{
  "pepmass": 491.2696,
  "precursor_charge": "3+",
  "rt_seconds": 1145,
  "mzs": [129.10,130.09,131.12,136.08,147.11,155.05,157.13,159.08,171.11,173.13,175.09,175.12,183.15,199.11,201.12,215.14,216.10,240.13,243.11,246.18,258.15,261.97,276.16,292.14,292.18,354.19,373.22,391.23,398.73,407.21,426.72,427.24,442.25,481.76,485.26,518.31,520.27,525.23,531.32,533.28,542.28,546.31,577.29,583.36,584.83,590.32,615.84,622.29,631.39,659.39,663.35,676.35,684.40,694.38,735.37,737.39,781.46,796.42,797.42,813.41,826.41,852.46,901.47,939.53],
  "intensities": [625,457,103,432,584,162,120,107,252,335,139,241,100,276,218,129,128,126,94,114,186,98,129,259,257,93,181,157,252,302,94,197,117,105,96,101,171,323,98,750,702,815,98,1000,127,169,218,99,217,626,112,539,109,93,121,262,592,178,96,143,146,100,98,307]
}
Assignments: y1+ +K at 147.11, y2+ +E at 276.16, y6+ at 676.35, y7+ +H at 813.41, y7++ at 407.21, b4+ at 546.31, b5+ +I at 659.39, b6++ +H at 398.73, b7++ +G at 427.24, b9++ +ET at 542.28, b11++ +IE at 663.35, y1-H2O+ at 129.10, y1-NH3+ at 130.09, y2-H2O+ at 258.15, b9-H2O++ at 533.28, a4+ at 518.31, a5+ at 631.39, prec-H2O+++ at 485.26
Possible sequences:
* RFLEIHGETIEK (confidence 0.99)
Chemical formula: C66H106N18O20
Protein match: Ganglioside-induced differentiation-associated protein 2 (GDAP2, Q9NXN4)
Residues: 191-202
Precursor neutral mass: 1470.787 Da

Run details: The sample was sourced from Homo sapiens. Experimental condition: strain: HEK-293T; material: cells; genotype: Flag empty vector; treatment: anti-Flag immunoprecipitation; time: 48 h after transfection; extract: Flag M2-agarose pull-down, SDS-PAGE. The proteins were cleaved with trypsin. Recorded with HCD fragmentation (instrument: Orbitrap Fusion Lumos).